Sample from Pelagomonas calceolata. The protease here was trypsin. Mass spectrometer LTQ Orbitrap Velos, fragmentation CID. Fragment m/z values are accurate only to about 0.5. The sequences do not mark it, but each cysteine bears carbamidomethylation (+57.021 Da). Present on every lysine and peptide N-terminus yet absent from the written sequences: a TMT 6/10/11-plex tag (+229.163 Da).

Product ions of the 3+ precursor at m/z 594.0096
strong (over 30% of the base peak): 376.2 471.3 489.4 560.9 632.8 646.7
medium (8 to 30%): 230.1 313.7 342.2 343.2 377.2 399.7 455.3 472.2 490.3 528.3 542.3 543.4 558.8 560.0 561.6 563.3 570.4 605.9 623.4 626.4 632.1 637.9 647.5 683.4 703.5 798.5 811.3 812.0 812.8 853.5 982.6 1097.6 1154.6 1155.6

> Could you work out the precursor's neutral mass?
Multiplying (m/z − 1.00728) by 3 gives a neutral mass of 1779.007 Da.

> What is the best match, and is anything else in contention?
IQVPWEDGHIK (almost certain)

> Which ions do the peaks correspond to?
313.7,y3++
342.2,y4++
376.2,y1+
377.2,y1+ M+1
399.7,y5++
455.3,y6-H2O++
471.3,b2+
472.2,b2+ M+1
489.4,y2+
490.3,y2+ M+1
542.3,a3+
570.4,b3+
605.9,y8++
626.4,y3+
646.7,b9++
683.4,y4+
798.5,y5+
853.5,b5+
982.6,b6+
1097.6,b7+
1154.6,b8+
1155.6,b8+ M+1

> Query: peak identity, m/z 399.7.
m/z 399.7 is labelled y5++, which refers to the last 5 residues (DGHIK), charge 2+.

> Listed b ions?
b2, b3, b5, b6, b7, b8 and b9.

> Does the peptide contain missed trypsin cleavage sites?
Zero.

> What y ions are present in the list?
y1, y2, y3, y4, y5 and y8.